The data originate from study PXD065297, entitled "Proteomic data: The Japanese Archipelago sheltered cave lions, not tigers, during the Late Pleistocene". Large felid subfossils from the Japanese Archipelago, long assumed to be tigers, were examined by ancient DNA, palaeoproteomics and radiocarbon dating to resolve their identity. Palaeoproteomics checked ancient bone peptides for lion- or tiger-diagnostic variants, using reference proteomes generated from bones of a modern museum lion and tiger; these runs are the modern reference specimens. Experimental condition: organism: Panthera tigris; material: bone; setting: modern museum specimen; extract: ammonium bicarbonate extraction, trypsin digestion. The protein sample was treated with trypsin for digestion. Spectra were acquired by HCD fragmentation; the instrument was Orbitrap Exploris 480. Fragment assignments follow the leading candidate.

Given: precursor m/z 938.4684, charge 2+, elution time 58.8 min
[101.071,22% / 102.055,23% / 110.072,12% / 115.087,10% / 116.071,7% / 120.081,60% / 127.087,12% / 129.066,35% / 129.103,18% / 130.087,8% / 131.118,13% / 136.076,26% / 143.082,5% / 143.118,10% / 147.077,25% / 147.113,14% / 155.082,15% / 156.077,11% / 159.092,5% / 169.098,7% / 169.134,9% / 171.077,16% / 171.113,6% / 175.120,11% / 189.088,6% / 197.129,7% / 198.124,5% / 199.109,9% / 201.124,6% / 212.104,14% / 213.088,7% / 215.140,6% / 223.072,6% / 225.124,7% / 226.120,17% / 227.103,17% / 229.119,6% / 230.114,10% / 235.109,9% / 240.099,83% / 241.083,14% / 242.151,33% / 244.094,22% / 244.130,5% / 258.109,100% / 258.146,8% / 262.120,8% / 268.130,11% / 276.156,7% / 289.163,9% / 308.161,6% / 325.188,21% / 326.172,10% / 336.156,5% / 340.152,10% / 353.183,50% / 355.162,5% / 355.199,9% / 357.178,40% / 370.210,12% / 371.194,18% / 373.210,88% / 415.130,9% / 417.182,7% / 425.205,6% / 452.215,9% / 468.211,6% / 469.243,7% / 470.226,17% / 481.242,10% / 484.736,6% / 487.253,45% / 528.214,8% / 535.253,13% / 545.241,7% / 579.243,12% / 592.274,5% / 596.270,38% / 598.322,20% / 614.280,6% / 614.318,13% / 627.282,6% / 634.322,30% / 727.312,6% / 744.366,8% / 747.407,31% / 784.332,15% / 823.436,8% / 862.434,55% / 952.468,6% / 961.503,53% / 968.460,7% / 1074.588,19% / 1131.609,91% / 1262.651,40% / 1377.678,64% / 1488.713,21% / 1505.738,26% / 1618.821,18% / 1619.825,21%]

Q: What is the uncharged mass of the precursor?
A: 1874.922 Da, found by subtracting 1.00728 from the m/z and multiplying the difference by 2.

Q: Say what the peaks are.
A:
  147.113 y(1) +K
  276.156 y(2) +E
  373.210 y(3) +P
  487.253 y(4) +N
  634.322 y(5) +F
  747.407 y(6) +L
  862.434 y(7) +D
  961.503 y(8) +V
  1074.588 y(9) +L
  1131.609 y(10) +G
  1262.651 y(11) +M
  1377.678 y(12) +D
  1505.738 y(13) +Q
  1618.821 y(14) +L
  258.109 b(2) +EQ
  371.194 b(3) +L
  614.280 b(5) +QD
  129.103 y(1)-H2O
  130.087 y(1)-NH3
  258.146 y(2)-H2O
  355.199 y(3)-H2O
  469.243 y(4)-H2O
  470.226 y(4)-NH3
  1488.713 y(13)-NH3
  744.366 y(13)-H2O^2+
  240.099 b(2)-H2O
  241.083 b(2)-NH3
  353.183 b(3)-H2O
  481.242 b(4)-H2O
  596.270 b(5)-H2O
  727.312 b(6)-H2O
  784.332 b(7)-H2O
  102.055 a(1)
  230.114 a(2)
  143.118 internal-GL-CO
  171.113 internal-GL
  199.109 internal-PE-CO
  201.124 internal-DL-CO
  212.104 internal-NP
  227.103 internal-PE
  229.119 internal-DL
  242.151 internal-QL
  244.094 internal-QD
  262.120 internal-FN
  357.178 internal-LQD
  370.210 internal-QLQ
  417.182 internal-DMGL
  101.071 Q immonium
  120.081 F immonium
  1619.825 y(14) M+1

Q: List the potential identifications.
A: EQLQDMGLVDLFNPEK [99%]

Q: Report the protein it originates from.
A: Antithrombin-III (SERPINC1, A0A8C8XN58, Panthera leo), residues 365 to 380.

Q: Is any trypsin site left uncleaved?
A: No, none.

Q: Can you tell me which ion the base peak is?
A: m/z 258.109 is b(2): the first 2 residues (EQ), charge 1+.

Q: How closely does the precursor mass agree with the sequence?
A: The computed m/z is 938.4615; the error is therefore +7.4 ppm.